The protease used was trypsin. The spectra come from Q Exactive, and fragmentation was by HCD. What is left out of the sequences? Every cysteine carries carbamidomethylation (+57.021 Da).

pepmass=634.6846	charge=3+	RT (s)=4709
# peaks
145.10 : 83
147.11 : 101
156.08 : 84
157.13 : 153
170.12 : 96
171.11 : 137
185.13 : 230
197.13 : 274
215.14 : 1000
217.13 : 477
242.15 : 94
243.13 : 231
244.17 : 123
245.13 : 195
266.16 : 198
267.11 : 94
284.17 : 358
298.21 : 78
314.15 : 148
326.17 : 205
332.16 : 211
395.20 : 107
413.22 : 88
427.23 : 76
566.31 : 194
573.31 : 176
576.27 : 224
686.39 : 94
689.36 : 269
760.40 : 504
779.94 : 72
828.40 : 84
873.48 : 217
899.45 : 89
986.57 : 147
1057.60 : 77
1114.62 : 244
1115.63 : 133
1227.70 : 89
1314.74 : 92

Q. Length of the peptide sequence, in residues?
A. Residues: 17.

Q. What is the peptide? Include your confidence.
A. EITPFSLGALIALYEHK (very strong)

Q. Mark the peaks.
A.
ion	m/z
y1+	147.11
int(AL-CO)	157.13
int(LG)	171.11
int(AL)	185.13
a2+	215.14
int(PF-CO)	217.13
int(LGA)	242.15
b2+	243.13
int(PF)	245.13
y2-H2O+	266.16
int(EH)	267.11
y2+	284.17
int(ALI)	298.21
int(PFS-H2O)	314.15
b3-H2O+	326.17
int(PFS)	332.16
y3-H2O+	395.20
y3+	413.22
int(PFSLGA)	573.31
y4+	576.27
y5+	689.36
y6+	760.40
y14++	779.94
y7+	873.48
y8+	986.57
y9+	1057.60
y10+	1114.62
y11+	1227.70
y12+	1314.74

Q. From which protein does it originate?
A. Glucose-6-phosphate isomerase (pgi, P0A6T2), residues 476 to 492.

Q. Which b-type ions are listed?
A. b2.